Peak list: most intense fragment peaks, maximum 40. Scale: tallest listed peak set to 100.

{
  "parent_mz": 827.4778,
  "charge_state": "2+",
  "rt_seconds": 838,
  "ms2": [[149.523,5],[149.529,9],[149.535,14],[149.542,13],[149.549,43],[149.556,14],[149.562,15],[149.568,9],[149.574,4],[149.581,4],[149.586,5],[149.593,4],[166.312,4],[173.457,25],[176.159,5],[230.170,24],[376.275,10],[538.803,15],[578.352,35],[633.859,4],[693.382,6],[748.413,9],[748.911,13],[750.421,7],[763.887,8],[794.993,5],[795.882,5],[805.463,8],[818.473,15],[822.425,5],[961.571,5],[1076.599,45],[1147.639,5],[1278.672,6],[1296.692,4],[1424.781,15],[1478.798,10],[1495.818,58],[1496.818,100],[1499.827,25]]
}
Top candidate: [+229.1629]-GTSK[+229.1629]EDAMK[+229.1629]
P(correct): 0.99
Chemical formula: C62[13C]12H127N14[15N]3O22S | Intensity explained: 28% | Cleavages seen: 6 of 8 | Protein match: Acyl-CoA-binding protein (DBI, P07108) | Taxon: Homo sapiens | Measured neutral mass: 1652.941 Da | Order not shown by the fragments: G1-T2, S3-K4
Annotated peaks: 230.170 is tag ion, 376.275 is y1, 538.803 is b6++, 578.352 is y3, 633.859 is y7++, 693.382 is y4, 818.473 is prec-H2O++, 822.425 is y5, 961.571 is b5, 1076.599 is b6, 1147.639 is b7, 1278.672 is b8

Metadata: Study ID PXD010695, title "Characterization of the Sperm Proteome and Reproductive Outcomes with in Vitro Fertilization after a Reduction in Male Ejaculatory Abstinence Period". Organism of origin: Homo sapiens. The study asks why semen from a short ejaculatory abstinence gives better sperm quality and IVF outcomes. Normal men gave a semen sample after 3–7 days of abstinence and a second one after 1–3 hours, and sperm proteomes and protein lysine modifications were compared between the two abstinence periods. Proteins were proteolysed with trypsin. Note that the data were acquired on Orbitrap Fusion with HCD fragmentation.